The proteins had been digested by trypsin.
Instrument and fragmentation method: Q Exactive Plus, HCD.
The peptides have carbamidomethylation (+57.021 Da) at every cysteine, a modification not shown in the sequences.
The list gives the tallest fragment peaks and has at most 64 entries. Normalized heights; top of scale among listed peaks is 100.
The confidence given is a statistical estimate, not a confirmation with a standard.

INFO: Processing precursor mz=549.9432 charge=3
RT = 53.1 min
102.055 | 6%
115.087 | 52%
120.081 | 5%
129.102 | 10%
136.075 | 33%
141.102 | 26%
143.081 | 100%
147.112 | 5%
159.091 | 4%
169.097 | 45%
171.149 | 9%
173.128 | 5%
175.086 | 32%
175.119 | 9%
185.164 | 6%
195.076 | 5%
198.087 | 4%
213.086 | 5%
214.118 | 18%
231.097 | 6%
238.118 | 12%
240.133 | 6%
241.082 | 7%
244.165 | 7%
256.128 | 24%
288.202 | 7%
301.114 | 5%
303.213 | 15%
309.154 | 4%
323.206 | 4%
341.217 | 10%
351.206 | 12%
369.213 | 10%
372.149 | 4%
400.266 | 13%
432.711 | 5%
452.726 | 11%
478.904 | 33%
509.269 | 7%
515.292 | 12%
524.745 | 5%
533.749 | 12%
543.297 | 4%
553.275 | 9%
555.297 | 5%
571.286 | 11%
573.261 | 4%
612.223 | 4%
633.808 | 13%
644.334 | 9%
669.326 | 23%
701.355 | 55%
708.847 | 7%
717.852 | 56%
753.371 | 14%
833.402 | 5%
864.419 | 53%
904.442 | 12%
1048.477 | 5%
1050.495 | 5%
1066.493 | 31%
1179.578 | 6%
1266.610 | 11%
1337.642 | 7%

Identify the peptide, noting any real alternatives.
AAAPASIW(ox)YGEDRPK
Estimated probability: 0.90

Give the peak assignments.
mz,ion
147.11,y1
244.17,y2
400.27,y3
515.29,y4
644.33,y5
701.36,y6
864.42,y7
432.71,y7(2+)
1066.49,y8
533.75,y8(2+)
1179.58,y9
1266.61,y10
633.81,y10(2+)
1337.64,y11
669.33,y11(2+)
717.85,y12(2+)
478.90,y12(3+)
753.37,y13(2+)
143.08,b2
214.12,b3
129.10,y1-H2O
1048.48,y8-H2O
524.75,y8-H2O(2+)
708.85,y12-H2O(2+)
115.09,a2
141.10,int. AP-CO
169.10,int. AP
238.12,int. PAS-H2O
240.13,int. AAP
256.13,int. PAS
369.21,int. PASI
571.29,int. PASIW(ox)
102.06,Imm-E
136.08,Imm-Y
159.09,Imm-W